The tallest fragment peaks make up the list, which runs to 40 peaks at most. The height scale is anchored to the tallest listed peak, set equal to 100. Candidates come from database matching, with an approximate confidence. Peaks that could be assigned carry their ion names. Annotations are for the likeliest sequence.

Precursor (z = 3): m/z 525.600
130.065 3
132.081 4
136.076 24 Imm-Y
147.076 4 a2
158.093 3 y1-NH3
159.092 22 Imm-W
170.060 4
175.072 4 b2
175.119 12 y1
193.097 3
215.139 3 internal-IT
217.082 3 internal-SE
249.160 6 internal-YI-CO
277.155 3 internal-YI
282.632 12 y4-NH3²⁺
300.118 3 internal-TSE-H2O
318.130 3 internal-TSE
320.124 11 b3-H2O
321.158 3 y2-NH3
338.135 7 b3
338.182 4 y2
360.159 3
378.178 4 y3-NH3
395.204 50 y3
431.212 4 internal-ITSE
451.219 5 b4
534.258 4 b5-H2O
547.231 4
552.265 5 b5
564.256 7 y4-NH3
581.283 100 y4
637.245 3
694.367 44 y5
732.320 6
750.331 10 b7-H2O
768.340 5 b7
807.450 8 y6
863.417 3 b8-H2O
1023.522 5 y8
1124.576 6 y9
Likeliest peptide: SSYITSEILWGYR, 99%
Chemical formula: C73H107N17O22; Explained intensity: 93%; Cleavages seen: 10 of 12; Neutral mass: 1573.778 Da; Residues the ladder does not order: S6-E7

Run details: Sampled organism(s): Homo sapiens. Cleaved with trypsin. Fragmented by HCD.